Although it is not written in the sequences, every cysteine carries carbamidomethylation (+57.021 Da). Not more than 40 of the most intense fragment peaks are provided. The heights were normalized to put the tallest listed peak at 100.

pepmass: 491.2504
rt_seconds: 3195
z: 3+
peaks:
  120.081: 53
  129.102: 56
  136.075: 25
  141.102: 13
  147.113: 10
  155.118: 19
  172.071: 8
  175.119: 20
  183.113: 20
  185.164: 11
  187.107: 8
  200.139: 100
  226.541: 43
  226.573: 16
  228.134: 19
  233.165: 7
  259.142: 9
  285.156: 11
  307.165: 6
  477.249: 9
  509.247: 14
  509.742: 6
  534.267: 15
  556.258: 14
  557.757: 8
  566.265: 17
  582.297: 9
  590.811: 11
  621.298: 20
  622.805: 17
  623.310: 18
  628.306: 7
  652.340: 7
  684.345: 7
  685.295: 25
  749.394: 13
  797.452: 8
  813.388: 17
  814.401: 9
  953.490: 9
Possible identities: {"NILNGFKEYM(ox)AR": 0.99}
Mods: oxidation on M10
Molecular formula: C65H102N18O19S
Monoisotopic mass: 1470.7289 Da
Cleavages seen: 7 of 11
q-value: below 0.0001
Species: Fervidobacterium pennivorans
Residues whose order the peaks leave open: N1-I2, G5-F6, Y9-A11
What each peak is: [(175.119, "y1+"), (556.258, "y4+"), (685.295, "y5+"), (813.388, "y6+"), (509.247, "y8++"), (566.265, "y9++"), (622.805, "y10++"), (228.134, "b2+"), (621.298, "y5-CH4SO+"), (749.394, "y6-CH4SO+"), (534.267, "y9-CH4SO++"), (557.757, "y9-NH3++"), (590.811, "y10-CH4SO++"), (200.139, "a2+"), (172.071, "int NG"), (285.156, "int LNG"), (120.081, "Imm-F"), (136.075, "Imm-Y"), (623.310, "y10++ M+1")]

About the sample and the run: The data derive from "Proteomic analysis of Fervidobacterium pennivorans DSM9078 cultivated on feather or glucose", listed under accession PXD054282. Sampled organism(s): Fervidobacterium pennivorans DSM 9078. Sample details: strain: DSM 9078; genome: CP003260. Peptides were produced with trypsin as the protease. For these measurements the instrument was Orbitrap Exploris 480.